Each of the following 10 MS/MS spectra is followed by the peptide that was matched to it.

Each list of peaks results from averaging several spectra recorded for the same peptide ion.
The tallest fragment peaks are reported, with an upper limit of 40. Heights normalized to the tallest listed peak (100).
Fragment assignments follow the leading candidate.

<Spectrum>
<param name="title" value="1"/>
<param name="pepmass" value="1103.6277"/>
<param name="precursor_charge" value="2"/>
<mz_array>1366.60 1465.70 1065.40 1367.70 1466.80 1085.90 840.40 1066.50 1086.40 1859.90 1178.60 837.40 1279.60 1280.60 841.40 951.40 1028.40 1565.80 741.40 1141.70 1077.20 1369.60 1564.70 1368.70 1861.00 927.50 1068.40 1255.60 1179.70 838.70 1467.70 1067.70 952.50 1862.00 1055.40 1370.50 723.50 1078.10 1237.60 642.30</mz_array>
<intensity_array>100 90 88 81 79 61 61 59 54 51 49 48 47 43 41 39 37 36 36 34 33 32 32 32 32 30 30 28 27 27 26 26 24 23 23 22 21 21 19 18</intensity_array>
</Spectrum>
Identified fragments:
mz,ion
837.40,y7
951.40,y8 +N
1065.40,y9 +N
1178.60,y10 +L
1279.60,y11 +T
1366.60,y12 +S
1465.70,y13 +V
1564.70,y14 +V
642.30,b6
741.40,b7 +V
840.40,b8 +V
927.50,b9 +S
1028.40,b10 +T
1141.70,b11 +L
1255.60,b12 +N
1369.60,b13 +N
1859.90,b17
723.50,b7-H2O
1237.60,b12-H2O
841.40,b8 isotope
952.50,y8 isotope
1066.50,y9 isotope
1179.70,y10 isotope
1280.60,y11 isotope
1367.70,y12 isotope
1370.50,b13 isotope
1565.80,y14 isotope
1861.00,b17 isotope
Top hit: KDTIALVVSTLNNPFFVSLK (99%)
Cleavages seen: 9 of 19 | Residues whose order the peaks leave open: K1-L6, P14-V17, S18-K20

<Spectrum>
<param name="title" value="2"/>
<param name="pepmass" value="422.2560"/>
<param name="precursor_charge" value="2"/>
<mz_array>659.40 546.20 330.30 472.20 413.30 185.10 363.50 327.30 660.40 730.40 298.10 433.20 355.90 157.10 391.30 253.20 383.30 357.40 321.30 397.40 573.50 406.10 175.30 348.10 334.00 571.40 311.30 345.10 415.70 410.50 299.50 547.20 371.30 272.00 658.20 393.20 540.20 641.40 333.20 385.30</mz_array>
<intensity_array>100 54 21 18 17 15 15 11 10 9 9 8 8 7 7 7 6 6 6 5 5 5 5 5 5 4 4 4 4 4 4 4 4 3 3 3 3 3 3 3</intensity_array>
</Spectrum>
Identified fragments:
mz,ion
345.10,y3 +GLR
546.20,y6 +GSG
659.40,y7 +I
330.30,y7^2
730.40,y8 +A
185.10,b2 +IA
298.10,b3 +I
472.20,y5-NH3
327.30,y3-H2O or a4
413.30,parent-H2O^2
547.20,y6 isotope
660.40,y7 isotope
Top hit: IAIGSGGLR (99%)
Cleavages seen: 4 of 8 | Residues whose order the peaks leave open: G4-G6, G7-R9

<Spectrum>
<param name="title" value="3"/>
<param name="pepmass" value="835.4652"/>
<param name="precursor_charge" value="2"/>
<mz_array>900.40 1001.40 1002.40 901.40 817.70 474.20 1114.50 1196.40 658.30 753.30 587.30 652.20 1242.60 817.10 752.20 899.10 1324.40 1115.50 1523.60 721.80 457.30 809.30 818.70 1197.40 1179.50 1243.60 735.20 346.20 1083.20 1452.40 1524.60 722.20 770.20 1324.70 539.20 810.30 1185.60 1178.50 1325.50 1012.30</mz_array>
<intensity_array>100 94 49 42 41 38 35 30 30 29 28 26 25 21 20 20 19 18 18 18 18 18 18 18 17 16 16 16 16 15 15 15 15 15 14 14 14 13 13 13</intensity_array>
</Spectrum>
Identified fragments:
mz,ion
346.20,y3 +QAK
474.20,y4 +Q
587.30,y5 +L
658.30,y6 +A
900.40,y9 +GGQ
1001.40,y10 +T
1114.50,y11 +L
1185.60,y12 +A
1242.60,y13 +G
721.80,y15^2 +SL
1012.30,b11
1324.70,b14 +ALQ
1523.60,b16 +QA
539.20,b6-NH3
652.20,b7-NH3
753.30,b8-NH3
809.30,b9-H2O
1178.50,b13-H2O
1179.50,b13-NH3
901.40,y9 isotope
1002.40,y10 isotope
1115.50,y11 isotope
1243.60,y13 isotope
1325.50,b14 isotope
1524.60,b16 isotope
Top hit: INSLGALTGGQALQQAK (99%)
Cleavages seen: 11 of 16 | Residues whose order the peaks leave open: I1-N2, S3-L4, G9-Q11, Q15-A16

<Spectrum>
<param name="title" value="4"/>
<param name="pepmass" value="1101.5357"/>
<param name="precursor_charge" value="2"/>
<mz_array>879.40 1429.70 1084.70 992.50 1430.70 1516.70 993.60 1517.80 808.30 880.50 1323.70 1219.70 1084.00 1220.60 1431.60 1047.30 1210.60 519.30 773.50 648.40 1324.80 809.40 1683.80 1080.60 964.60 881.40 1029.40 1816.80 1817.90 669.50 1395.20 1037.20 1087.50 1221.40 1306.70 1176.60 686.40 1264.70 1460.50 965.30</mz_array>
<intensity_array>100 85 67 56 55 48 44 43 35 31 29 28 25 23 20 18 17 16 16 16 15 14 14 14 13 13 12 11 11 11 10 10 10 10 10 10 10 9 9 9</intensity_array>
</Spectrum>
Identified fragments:
mz,ion
519.30,y4
648.40,y5 +E
808.30,y6 +C(+57.02)
879.40,y7 +A
992.50,y8 +I
1219.70,y10 +NI
1429.70,y12 +PL
1516.70,y13 +S
1816.80,y16 +GNE
686.40,b6
773.50,b7 +S
1210.60,b11
1323.70,b12 +I
1683.80,b15 +AC(+57.02)E
1087.50,y9-H2O
1080.60,b10-NH3
1306.70,b12-NH3
809.40,y6 isotope
880.50,y7 isotope
993.60,y8 isotope
1220.60,y10 isotope
1324.80,b12 isotope
1430.70,y12 isotope
1517.80,y13 isotope
1817.90,y16 isotope
Top hit: KEQGNESPLNIIAC(+57.02)ENMVR (99%)
Cleavages seen: 9 of 18 | Residues whose order the peaks leave open: K1-Q3, G4-E6, P8-L9, N10-I11, N16-R19

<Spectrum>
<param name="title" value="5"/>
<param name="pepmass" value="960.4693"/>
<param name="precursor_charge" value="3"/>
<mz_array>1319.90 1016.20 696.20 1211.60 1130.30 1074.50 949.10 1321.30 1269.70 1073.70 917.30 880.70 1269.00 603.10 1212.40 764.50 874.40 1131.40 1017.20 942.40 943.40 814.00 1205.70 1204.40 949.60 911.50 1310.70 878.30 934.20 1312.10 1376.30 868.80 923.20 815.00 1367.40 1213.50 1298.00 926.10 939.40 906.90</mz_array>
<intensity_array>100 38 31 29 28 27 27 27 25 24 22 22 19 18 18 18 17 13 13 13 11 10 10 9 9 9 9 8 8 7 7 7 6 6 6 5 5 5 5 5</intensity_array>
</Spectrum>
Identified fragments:
mz,ion
1204.40,y10
696.20,y11^2 +W
764.50,y12^2 +H
814.00,y13^2 +V
1016.20,y16^2 +LYQ
1073.70,y17^2 +D
1130.30,y18^2 +L
1211.60,y19^2 +Y
1269.00,y20^2 +D
1319.90,y21^2 +T
1367.40,b22^2
1310.70,y21-H2O^2
603.10,y10^2 or b5-H2O
Top hit: LQTDYLDLYQVHWPQRPTNC(+57.02)FGK (99%)
Cleavages seen: 11 of 22 | Residues whose order the peaks leave open: L1-Q2, L8-Q10, P14-G22

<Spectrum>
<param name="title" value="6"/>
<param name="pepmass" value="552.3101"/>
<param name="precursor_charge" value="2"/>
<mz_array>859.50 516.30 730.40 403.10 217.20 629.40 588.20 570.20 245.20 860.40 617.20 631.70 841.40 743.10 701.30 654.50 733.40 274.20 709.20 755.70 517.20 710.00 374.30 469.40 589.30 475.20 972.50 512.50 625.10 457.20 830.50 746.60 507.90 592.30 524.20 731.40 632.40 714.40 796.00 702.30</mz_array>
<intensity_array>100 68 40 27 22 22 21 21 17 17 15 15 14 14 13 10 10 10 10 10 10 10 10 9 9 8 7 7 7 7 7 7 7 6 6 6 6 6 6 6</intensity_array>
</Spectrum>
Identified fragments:
mz,ion
274.20,y2 +VR
403.10,y3 +E
516.30,y4 +L
629.40,y5 +L
730.40,y6 +T
859.50,y7 +E
972.50,y8 +I
245.20,b2 +MI
374.30,b3 +E
475.20,b4 +T
588.20,b5 +L
701.30,b6 +L
830.50,b7 +E
841.40,y7-H2O
457.20,b4-H2O
570.20,b5-H2O
217.20,a2
517.20,y4 isotope
589.30,b5 isotope
702.30,b6 isotope
731.40,y6 isotope
860.40,y7 isotope
Top hit: MIETLLEVR (99%)
Cleavages seen: 7 of 8 | Residues whose order the peaks leave open: V8-R9

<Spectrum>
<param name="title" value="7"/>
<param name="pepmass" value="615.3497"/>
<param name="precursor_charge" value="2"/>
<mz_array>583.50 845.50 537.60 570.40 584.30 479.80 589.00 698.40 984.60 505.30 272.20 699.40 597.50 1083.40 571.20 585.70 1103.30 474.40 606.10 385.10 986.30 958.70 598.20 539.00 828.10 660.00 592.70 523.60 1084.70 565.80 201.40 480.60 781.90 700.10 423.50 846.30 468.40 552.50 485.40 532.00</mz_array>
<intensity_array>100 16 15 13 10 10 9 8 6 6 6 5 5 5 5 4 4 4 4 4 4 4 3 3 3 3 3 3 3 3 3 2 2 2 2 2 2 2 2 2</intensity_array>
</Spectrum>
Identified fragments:
mz,ion
570.40,y6
698.40,y7 +K
845.50,y8 +M(+15.99)
423.50,y8^2
958.70,y9 +I
479.80,y9^2
537.60,y10^2 +D
272.20,b3 +GVD
385.10,b4 +I
984.60,b10
Top hit: GVDIM(+15.99)KPGGLVK (99%)
Cleavages seen: 6 of 11 | Residues whose order the peaks leave open: G1-V2, P7-L10, V11-K12

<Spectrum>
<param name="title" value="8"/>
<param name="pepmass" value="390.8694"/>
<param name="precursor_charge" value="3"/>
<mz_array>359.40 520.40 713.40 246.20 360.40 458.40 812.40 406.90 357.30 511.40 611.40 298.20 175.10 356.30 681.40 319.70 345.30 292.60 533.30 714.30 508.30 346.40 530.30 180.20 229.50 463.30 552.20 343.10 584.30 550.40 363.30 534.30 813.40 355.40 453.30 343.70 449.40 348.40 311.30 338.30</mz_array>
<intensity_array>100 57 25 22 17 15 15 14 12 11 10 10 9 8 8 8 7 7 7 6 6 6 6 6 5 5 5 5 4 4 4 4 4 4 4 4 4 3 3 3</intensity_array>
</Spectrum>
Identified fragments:
mz,ion
175.10,y1 +R
246.20,y2 +A
359.40,y3 +I
180.20,y3^2
458.40,y4 +V
520.40,y9^2
356.30,b3 +MSH
584.30,b5 +LD
713.40,b6 +E
357.30,b6^2
812.40,b7 +V
406.90,b7^2
463.30,b8^2 +I
511.40,y9-H2O^2
338.30,b3-H2O
360.40,y3 isotope
714.30,b6 isotope
813.40,b7 isotope
Top hit: MSHLDEVIAR (99%)
Cleavages seen: 7 of 9 | Residues whose order the peaks leave open: S2-H3, L4-D5

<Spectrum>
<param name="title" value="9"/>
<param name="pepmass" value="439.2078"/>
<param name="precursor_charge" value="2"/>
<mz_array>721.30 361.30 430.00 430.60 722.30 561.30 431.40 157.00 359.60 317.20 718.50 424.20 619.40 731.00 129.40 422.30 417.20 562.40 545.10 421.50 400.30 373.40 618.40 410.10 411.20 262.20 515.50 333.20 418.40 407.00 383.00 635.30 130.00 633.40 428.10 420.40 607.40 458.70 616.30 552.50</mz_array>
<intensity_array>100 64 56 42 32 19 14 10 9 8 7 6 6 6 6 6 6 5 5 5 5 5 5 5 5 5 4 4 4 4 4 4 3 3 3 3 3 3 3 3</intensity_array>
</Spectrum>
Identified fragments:
mz,ion
262.20,y2 +DK
333.20,y3 +A
561.30,y5 +DL
721.30,y6 +C(+57.02)
361.30,y6^2
157.00,b2 +GV
317.20,b3 +C(+57.02)
545.10,b5 +DL
616.30,b6 +A
130.00,y1-NH3
430.00,parent-H2O^2
562.40,y5 isotope
722.30,y6 isotope
Top hit: GVC(+57.02)DLADK (98%)
Cleavages seen: 4 of 7 | Residues whose order the peaks leave open: G1-V2, D4-L5, D7-K8

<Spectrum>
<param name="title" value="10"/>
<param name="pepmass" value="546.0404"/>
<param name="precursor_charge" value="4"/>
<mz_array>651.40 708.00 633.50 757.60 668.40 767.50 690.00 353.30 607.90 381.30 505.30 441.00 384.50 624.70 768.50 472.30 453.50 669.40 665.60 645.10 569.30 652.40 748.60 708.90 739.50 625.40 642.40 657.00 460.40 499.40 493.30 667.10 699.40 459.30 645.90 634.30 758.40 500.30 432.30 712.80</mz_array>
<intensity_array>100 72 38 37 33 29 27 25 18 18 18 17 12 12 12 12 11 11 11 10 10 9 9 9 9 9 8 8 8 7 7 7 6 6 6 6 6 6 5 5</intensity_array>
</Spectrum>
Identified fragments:
mz,ion
381.30,y6^2
493.30,y8^2 +HS
607.90,y10^2 +TQ
651.40,y11^2 +S
708.00,y12^2 +L
757.60,y13^2 +V
569.30,b6
668.40,b7 +V
767.50,b8 +V
739.50,a8
669.40,b7 isotope
768.50,b8 isotope
Top hit: IVGIDAVVLSTQHSEEIDQK (99%)
Cleavages seen: 7 of 19 | Residues whose order the peaks leave open: I1-A6, T11-Q12, H13-S14, E15-K20

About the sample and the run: The sample derives from Escherichia coli. Fragment ions were generated by CID. Fragment tolerance: 0.5 m/z.